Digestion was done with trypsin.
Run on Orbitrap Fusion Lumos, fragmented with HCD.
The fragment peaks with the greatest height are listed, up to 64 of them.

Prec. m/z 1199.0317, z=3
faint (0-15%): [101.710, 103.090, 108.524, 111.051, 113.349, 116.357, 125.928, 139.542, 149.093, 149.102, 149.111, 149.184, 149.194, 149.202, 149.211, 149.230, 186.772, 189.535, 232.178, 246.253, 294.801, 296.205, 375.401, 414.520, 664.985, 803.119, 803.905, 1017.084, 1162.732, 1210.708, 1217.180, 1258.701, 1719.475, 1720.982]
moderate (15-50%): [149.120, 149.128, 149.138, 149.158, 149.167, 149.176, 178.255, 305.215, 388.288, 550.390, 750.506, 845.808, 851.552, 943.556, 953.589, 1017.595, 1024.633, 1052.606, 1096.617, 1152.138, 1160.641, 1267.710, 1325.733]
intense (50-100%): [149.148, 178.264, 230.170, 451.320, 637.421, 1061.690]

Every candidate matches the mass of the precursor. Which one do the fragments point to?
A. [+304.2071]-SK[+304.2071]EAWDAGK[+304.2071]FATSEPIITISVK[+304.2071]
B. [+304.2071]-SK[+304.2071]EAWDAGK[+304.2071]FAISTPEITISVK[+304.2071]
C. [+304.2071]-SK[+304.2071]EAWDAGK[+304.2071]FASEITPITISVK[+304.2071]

The answer is C. Matches (b and y ions) = 12 for A, 12 for B and 17 for C.

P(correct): 99%
Assignments: 305.22: tag ion, 451.32: y1, 550.39: y2, 637.42: y3, 750.51: y4, 851.55: y5, 943.56: b9^2, 953.59: b3, 1017.08: b10^2, 1017.60: b10^2 M+1, 1024.63: b4, 1052.61: b11^2, 1061.69: y7, 1152.14: b13-17^2, 1160.64: b13^2, 1162.73: y8, 1210.71: b5, 1217.18: b14^2, 1258.70: b15-18^2, 1267.71: b15^2, 1325.73: b6